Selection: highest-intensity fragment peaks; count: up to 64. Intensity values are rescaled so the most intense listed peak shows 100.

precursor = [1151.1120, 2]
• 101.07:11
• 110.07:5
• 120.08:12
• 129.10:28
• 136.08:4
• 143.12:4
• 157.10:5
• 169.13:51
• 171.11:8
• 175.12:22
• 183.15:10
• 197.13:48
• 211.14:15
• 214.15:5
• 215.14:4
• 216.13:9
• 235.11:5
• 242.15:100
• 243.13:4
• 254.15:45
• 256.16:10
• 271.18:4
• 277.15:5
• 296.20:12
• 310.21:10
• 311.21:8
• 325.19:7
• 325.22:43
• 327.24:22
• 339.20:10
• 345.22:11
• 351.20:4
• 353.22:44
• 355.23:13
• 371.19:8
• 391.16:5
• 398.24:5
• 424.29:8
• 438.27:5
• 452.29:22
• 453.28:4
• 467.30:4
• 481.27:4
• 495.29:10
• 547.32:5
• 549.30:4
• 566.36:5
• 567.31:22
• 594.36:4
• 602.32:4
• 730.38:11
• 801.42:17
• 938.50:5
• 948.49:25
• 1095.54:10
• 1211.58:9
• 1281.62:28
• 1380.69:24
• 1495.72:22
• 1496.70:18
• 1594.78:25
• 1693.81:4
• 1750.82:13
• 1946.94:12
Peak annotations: 242.15 = b3, 254.15 = internal-PVG, 353.22 = internal-PVGV, 1281.62 = y11, 1594.78 = y14, 948.49 = y8, 1380.69 = y12, 1495.72 = y13, 175.12 = y1, 327.24 = a4, 452.29 = b5, 567.31 = internal-PVGVVD, 801.42 = y7, 355.23 = b4, 120.08 = Imm-F, 101.07 = a2, 345.22 = y3, 310.21 = internal-LPV, 256.16 = internal-VGV, 424.29 = a5, 371.19 = internal-GVVD, 214.15 = a3, 602.32 = y5
Best hit: AGLLPVGVVDVEGFFAQQEAVR
Estimated confidence: secure
Molecular formula: C105H165N27O31 | Calculated monoisotopic mass: 2300.2165 Da | Precursor mass error: -3.1 ppm | Explained intensity: 54% | Bonds covered: 12 of 21 | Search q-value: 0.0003 | Protein match: Glutamate 5-kinase (pro-4, Q7RYM2) | Organism: Neurospora crassa | Measured neutral mass: 2300.209 Da

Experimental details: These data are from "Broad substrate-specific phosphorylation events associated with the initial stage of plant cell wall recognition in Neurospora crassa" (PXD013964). Taxon: Neurospora crassa. Experimental condition: strain: FGSC 2489; genotype: wild type; medium: Vogel's salts, pre-grown on 2% sucrose; treatment: glucomannodextrins; dose: 2 mM; time: 2 minute. Proteolysis: trypsin. Spectrometer: Q Exactive.